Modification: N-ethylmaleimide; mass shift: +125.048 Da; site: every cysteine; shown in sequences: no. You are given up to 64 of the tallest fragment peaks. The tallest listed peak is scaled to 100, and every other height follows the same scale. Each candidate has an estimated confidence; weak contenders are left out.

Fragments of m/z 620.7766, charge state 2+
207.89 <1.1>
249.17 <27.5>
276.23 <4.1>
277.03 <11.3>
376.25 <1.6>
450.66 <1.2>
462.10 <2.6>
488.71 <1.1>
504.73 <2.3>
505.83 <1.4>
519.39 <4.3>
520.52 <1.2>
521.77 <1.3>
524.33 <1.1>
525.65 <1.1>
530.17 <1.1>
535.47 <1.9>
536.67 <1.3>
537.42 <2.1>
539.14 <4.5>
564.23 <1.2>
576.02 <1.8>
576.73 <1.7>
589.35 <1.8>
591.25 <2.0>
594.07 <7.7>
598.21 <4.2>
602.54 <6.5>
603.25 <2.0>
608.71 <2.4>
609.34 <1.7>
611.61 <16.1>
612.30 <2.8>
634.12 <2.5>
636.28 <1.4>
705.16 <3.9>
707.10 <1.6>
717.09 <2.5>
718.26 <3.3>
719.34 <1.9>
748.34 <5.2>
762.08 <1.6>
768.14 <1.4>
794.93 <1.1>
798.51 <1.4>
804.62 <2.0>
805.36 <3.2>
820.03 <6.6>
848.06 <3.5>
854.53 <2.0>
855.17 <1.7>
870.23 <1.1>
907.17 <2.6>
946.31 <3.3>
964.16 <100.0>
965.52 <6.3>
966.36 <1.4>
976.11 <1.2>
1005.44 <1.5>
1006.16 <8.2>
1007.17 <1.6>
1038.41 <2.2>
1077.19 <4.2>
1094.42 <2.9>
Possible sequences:
- YIGSDENWEK	firm, 99%
Chemical formula: C55H77N13O20
Calculated monoisotopic mass: 1239.5408 Da
Explained intensity: 58%
Cleavages seen: 7 of 9
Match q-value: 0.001
Measured neutral mass: 1239.539 Da
Matched peaks:
964.16  y8
249.17  a2
611.61  p-H2O^2+
277.03  b2
539.14  y9^2+
276.23  y2
705.16  y5
946.31  y8-H2O
1094.42  b9
462.10  y3
907.17  y7

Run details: Proteins were proteolysed with trypsin. Tandem mass spectra were obtained on Orbitrap Fusion Lumos by means of CID fragmentation. The fragment scans are low resolution (about ±0.5 m/z).